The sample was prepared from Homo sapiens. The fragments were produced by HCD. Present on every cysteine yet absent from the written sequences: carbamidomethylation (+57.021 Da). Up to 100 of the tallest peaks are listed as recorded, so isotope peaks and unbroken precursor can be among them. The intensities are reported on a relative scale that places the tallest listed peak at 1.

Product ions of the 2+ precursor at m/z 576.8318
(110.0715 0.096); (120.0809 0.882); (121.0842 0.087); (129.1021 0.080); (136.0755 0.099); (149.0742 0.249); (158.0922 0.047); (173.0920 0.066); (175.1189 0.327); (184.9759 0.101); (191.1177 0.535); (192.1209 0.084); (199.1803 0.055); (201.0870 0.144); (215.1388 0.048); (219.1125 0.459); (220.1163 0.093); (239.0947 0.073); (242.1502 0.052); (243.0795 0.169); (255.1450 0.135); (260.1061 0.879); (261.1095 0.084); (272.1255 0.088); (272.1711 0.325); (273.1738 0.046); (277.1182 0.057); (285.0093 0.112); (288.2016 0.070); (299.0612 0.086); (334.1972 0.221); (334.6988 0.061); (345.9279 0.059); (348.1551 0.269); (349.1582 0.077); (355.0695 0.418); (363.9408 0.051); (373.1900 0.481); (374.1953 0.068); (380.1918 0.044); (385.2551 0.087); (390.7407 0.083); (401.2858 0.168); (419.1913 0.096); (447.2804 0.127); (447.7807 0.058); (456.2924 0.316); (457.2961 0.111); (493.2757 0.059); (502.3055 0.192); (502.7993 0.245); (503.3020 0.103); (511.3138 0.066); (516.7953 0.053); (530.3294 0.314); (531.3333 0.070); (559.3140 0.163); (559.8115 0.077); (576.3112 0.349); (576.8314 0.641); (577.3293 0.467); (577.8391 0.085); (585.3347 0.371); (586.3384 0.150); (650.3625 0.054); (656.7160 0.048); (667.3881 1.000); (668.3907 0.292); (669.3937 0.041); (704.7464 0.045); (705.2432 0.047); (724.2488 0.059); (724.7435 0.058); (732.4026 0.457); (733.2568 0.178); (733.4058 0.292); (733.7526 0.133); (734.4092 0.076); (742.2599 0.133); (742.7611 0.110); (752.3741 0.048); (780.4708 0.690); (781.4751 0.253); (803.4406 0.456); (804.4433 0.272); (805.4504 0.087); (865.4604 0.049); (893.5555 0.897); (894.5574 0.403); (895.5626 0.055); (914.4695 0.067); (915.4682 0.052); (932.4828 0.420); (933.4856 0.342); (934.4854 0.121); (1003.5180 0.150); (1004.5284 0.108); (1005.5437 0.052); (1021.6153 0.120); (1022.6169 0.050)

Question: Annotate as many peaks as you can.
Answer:
immonium H: 110.0715
y1-NH3: 158.0922
y1: 175.1189
internal-QL: 242.1502
b2-NH3: 243.0795
b2: 260.1061
b2 isotope: 261.1095
y2: 288.2016
y5++: 334.1972
y5++ isotope: 334.6988
b3: 373.1900
b3 isotope: 374.1953
internal-LHE: 380.1918
y6++: 390.7407
y3: 401.2858
y7++: 447.2804
y7++ isotope: 447.7807
internal-LLHE: 493.2757
y8-H2O++: 502.3055
y8-NH3++: 502.7993
y8-NH3++ isotope: 503.3020
y8++: 511.3138
y4: 530.3294
y4 isotope: 531.3333
precursor++: 576.8314
precursor++ isotope: 577.3293
y5-NH3: 650.3625
y5: 667.3881
y5 isotope: 668.3907
y5 2nd isotope: 669.3937
b6: 752.3741
y6: 780.4708
y6 isotope: 781.4751
b7: 865.4604
y7: 893.5555
y7 isotope: 894.5574
y7 2nd isotope: 895.5626
y8: 1021.6153
y8 isotope: 1022.6169

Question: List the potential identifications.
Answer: MQLLHEIIR - 99%

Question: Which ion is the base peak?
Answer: m/z 667.3881 represents y5, namely the last 5 residues (HEIIR), charge 1+.

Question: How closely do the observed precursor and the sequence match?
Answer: We calculate m/z 576.8315, so the error is +0.5 ppm.

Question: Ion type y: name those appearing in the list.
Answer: y1, y2, y3, y4, y5, y6, y7 and y8.